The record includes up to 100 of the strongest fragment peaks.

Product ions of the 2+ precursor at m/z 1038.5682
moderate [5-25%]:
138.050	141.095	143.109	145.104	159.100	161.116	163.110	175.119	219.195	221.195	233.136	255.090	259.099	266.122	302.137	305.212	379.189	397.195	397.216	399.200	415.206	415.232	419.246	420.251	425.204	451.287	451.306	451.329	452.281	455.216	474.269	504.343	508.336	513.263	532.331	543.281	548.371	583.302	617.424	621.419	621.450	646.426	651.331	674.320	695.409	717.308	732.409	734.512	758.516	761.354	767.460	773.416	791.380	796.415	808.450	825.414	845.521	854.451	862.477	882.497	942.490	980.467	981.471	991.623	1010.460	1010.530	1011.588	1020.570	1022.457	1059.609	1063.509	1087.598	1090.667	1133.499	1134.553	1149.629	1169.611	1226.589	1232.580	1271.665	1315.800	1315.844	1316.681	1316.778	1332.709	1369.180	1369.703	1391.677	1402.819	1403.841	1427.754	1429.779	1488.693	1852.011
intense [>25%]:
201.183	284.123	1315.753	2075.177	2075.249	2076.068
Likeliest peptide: (ac)-ATSLQMSPQVEQILGK(itraq8) [almost certain]
Formula: C83[13C]7H154N23[15N]O29S
Monoisotopic mass: 2075.1239 Da
Precursor error: -1.0 ppm
Share of listed intensity explained: 18%
Bond coverage: 10 of 15
Protein's organism: Arachis hypogaea
Fragment annotation: y1 (451.329), y2 (508.336), y3 (621.419), y4 (734.512), y6 (991.623), y7 (1090.667), y9 (1315.800), y10 (1402.819), b3 (302.137), b5 (543.281), b6 (674.320), b7 (761.354), b3-H2O (284.123), b4-H2O (397.216), cleaved tag (305.212)

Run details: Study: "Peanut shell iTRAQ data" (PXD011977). The biological source of the sample is Arachis hypogaea. The sample: run type: fraction series; material: shell; extract: high-pH reversed-phase peptide fraction; itraq channels: mixed treatment conditions. Cleaved with trypsin. The peptides were measured on TripleTOF 5600.